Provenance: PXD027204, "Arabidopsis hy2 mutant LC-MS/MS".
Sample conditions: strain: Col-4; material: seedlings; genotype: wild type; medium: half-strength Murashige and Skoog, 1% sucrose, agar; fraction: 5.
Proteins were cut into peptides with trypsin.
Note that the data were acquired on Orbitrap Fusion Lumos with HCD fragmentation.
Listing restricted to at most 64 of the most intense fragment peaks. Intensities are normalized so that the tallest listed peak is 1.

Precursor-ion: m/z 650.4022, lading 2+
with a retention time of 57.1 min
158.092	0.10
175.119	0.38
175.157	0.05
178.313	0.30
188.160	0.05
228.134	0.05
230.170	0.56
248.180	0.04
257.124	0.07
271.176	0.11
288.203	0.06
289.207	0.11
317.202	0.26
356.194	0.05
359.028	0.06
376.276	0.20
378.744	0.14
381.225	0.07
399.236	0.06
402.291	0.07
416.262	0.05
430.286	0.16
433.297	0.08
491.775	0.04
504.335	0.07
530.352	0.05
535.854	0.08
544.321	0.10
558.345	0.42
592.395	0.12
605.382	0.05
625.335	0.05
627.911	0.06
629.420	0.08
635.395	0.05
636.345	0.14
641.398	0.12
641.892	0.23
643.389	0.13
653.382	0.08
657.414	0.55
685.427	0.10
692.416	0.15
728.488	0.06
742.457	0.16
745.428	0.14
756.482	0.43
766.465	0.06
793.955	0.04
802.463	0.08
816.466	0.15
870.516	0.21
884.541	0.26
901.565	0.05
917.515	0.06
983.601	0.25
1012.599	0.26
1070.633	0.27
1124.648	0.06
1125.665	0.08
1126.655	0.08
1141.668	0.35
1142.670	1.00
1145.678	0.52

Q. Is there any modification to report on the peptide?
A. Yep: a TMT 6/10/11-plex tag on the N-terminus.

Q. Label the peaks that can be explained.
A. 158.092 -> y1-NH3, 175.119 -> y1, 228.134 -> int. QV, 230.170 -> tag ion, 257.124 -> int. QQ, 271.176 -> y2-NH3, 288.203 -> y2, 289.207 -> a1, 317.202 -> b1, 356.194 -> int. VQQ, 399.236 -> y3-NH3, 402.291 -> a2, 416.262 -> y3, 430.286 -> b2, 530.352 -> a3, 544.321 -> y4, 558.345 -> b3, 629.420 -> a4, 641.398 -> precursor-H2O 2+, 641.892 -> precursor-NH3 2+, 643.389 -> y5, 657.414 -> b4, 728.488 -> a5, 742.457 -> y6, 756.482 -> b5, 870.516 -> y7, 884.541 -> b6, 983.601 -> y8, 1012.599 -> b7

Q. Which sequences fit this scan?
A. (+229.16)-SLQVVQQLR (0.99)
Looks chimeric with: (+229.16)-LVSSEATTQLSTQK(+229.16), 3+, precursor 651.04. Ions: 376.276 -> y1, 504.335 -> y2, 605.382 -> y3, 692.416 -> y4, 745.428 -> b5, 816.466 -> b6, 917.515 -> b7